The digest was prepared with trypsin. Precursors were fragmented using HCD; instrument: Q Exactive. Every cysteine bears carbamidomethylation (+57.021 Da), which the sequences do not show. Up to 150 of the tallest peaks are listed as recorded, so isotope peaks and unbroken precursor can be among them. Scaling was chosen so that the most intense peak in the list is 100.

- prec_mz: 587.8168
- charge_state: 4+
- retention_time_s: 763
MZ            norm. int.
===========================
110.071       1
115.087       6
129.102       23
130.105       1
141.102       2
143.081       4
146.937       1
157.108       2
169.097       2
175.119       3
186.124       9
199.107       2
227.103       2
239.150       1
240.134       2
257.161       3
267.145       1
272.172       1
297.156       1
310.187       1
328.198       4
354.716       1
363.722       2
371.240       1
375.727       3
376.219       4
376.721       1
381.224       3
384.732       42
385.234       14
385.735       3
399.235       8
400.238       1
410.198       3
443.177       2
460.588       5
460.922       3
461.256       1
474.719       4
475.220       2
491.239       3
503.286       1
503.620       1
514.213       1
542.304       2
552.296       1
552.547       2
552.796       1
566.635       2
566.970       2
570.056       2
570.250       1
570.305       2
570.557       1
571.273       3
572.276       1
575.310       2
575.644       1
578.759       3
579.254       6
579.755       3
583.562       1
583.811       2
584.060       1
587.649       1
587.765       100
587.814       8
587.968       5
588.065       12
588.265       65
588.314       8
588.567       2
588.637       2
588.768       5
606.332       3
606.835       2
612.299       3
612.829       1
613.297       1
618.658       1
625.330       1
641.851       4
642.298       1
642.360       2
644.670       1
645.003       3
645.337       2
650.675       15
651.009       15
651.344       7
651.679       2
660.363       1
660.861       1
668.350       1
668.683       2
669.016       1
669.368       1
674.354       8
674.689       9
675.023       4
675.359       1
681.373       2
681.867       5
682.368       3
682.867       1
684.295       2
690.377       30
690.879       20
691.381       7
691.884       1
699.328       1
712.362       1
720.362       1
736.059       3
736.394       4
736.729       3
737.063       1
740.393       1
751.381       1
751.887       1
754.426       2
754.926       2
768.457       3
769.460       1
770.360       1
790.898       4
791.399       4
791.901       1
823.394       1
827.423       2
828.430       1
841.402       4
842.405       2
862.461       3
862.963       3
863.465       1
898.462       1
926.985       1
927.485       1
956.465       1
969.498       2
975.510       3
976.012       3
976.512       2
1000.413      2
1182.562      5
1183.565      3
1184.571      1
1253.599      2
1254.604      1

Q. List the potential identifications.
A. AAGKAPESEKPAQSLDPSRRPR - 99%

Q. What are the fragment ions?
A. y6++ (384.732), y12++ (690.377), y12++ 13C (690.879), y17+++ (650.675), y17+++ 13C (651.009), y6++ 13C (385.234), precursor++++ 13C (588.065), y18+++ 13C (674.689), internal-GK (186.124), y18+++ (674.354), precursor++++ 13C2 (588.314), precursor++++ (587.814), b5 (399.235), y17+++ 13C2 (651.344), y12++ 13C2 (691.381), a2 (115.087), y12+++ (460.588), y12-NH3++ (681.867), y20+++ 13C (736.394), b16++ (790.898), b2 (143.081), y18+++ 13C2 (675.023), b4 (328.198), b9 (841.402), y11++ (641.851), y6-NH3++ (376.219), b16++ 13C (791.399), y20+++ (736.059), y15++ (862.461), y12+++ 13C (460.922), b5-H2O (381.224), y6-H2O++ (375.727), y6 (768.457), y12-NH3++ 13C (682.368), internal-PESEK (571.273), y17++ (975.510), y17++ 13C (976.012), y15++ 13C (862.963), y20+++ 13C2 (736.729), internal-AGK (257.161), y10++ (606.332), internal-PAQSLD (612.299), y6++ 13C2 (385.735), y1 (175.119), precursor++++ 13C3 (588.567), y12-H2O++ (681.373), y13++ (754.426), internal-PE (227.103), y9++ (542.304), y21++++ 13C (570.305), y15+++ (575.310), y17+++ 13C3 (651.679), precursor-NH3++++ 13C (583.811), b6-NH3++ (240.134), internal-PE-CO (199.107), y13++ 13C (754.926), y17++ 13C2 (976.512), y21++++ (570.056), y10++ 13C (606.835), y1-H2O (157.108), internal-AP (169.097), internal-AP-CO (141.102), internal-PESE (443.177), y20++++ 13C (552.547), b10 (969.498), b9 13C (842.405), y18+++ 13C3 (675.359), y6-NH3++ 13C (376.721), y21++++ 13C2 (570.557), b7 (625.330), internal-PESEK 13C (572.276), precursor-NH3++++ (583.562), internal-SRR (400.238), y16++ 13C (927.485), y15+++ 13C (575.644), y6 13C (769.460), y20+++ 13C3 (737.063), y13+++ (503.286), y15++ 13C2 (863.465), y12-NH3++ 13C2 (682.867), y16++ (926.985), b4-H2O (310.187), internal-PAQSLD 13C (613.297), y13+++ 13C (503.620), b16++ 13C2 (791.901), y2 (272.172), y12++ 13C3 (691.884), y20++++ (552.296), b8 (712.362), y12+++ 13C2 (461.256), a5 (371.240), y20++++ 13C2 (552.796), precursor-NH3++++ 13C2 (584.060), internal-PAQ (297.156), b9-H2O (823.394)